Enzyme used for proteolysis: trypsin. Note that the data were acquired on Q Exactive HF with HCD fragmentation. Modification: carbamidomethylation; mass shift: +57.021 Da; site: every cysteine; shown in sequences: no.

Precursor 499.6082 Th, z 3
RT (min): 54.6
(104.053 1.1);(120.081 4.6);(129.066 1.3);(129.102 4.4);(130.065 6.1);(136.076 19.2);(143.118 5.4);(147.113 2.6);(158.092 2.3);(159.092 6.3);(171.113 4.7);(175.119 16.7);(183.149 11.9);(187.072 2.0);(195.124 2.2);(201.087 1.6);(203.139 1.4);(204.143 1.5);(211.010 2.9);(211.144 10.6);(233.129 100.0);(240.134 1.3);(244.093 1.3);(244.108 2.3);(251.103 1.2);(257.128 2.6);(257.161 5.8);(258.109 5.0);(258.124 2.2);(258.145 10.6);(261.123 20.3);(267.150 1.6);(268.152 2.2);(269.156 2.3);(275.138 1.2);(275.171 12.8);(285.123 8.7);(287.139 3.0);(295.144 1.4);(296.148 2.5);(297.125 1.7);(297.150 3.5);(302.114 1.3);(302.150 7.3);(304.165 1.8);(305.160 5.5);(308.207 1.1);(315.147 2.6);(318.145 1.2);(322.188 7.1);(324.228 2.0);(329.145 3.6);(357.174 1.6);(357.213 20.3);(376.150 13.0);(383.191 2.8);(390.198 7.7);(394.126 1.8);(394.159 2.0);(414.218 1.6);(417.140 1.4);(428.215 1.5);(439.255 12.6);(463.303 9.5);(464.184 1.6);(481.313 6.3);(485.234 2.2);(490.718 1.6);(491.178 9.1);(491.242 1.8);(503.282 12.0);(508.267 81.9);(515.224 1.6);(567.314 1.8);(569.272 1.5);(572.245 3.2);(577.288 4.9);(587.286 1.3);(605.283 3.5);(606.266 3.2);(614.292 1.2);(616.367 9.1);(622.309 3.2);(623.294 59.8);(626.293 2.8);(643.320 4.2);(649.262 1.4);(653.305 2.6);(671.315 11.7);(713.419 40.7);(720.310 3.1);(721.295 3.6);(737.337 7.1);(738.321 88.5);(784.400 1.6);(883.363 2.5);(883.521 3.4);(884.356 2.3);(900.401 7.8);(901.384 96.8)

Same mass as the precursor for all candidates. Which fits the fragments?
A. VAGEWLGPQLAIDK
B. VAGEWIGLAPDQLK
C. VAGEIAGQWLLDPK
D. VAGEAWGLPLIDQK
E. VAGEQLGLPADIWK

Answer: D
Matching b and y ions: 3 for A, 4 for B, 3 for C, 14 for D and 4 for E.

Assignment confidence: 99%
Annotated peaks: 713.419 [y6+] | 357.213 [y6++] | 275.171 [y2+] | 503.282 [y4+] | 671.315 [b7+] | 258.145 [y2-NH3+] | 616.367 [y5+] | 390.198 [y3+] | 159.092 [Imm-W] | 257.161 [y2-H2O+] | 143.118 [a2+] | 171.113 [b2+] | 129.102 [y1-H2O+] | 643.320 [a7+] | 883.521 [y8+] | 147.113 [y1+] | 653.305 [b7-H2O+] | 357.174 [b4+] | 784.400 [b8+] | 428.215 [b5+] | 614.292 [b6+]